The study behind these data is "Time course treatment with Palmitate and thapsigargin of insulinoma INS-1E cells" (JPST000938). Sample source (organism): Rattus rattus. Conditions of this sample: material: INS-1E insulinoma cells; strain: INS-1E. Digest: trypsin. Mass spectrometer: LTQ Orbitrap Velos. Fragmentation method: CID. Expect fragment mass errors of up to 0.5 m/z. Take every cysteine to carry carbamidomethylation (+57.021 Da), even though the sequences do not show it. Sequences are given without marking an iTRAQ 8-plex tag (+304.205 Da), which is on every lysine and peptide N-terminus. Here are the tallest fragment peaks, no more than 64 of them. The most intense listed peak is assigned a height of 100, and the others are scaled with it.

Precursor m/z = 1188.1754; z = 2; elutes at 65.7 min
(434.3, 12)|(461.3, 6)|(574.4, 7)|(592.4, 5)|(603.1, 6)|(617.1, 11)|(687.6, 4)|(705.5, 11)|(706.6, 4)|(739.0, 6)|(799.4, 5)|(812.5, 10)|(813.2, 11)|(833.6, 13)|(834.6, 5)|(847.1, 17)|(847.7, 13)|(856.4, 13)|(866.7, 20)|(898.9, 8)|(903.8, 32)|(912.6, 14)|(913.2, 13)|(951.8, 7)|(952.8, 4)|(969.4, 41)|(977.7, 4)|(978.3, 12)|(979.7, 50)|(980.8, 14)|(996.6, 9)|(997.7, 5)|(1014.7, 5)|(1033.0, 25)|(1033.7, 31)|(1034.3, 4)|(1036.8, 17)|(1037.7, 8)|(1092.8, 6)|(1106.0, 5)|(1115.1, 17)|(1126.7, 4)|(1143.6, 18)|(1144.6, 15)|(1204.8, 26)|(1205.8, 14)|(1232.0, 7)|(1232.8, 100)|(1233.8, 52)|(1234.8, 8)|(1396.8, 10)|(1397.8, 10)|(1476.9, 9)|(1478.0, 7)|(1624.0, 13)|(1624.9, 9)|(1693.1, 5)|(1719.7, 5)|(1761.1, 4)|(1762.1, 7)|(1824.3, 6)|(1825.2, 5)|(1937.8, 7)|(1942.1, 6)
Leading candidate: EKLGPVPFFSLLQYE
Conf.: very strong
Error: -1.5 ppm | Bond coverage: 10 of 14 | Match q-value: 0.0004 | Precursor neutral mass: 2374.336 Da
Fragment ions: 434.3 b1; 739.0 b8²⁺; 812.5 b9²⁺; 866.7 b2; 912.6 b11²⁺; 951.8 a3; 969.4 b12²⁺; 979.7 b3; 980.8 b3+i; 1033.0 b13²⁺; 1036.8 b4; 1037.7 b4+i; 1126.7 y9-NH3; 1143.6 y9; 1144.6 y9+i; 1204.8 a6; 1232.8 b6; 1233.8 b6+i; 1396.8 y12; 1397.8 y12+i; 1476.9 b8; 1478.0 b8+i; 1624.0 b9; 1624.9 b9+i; 1693.1 b10-H2O; 1824.3 b11; 1825.2 b11+i; 1942.1 y14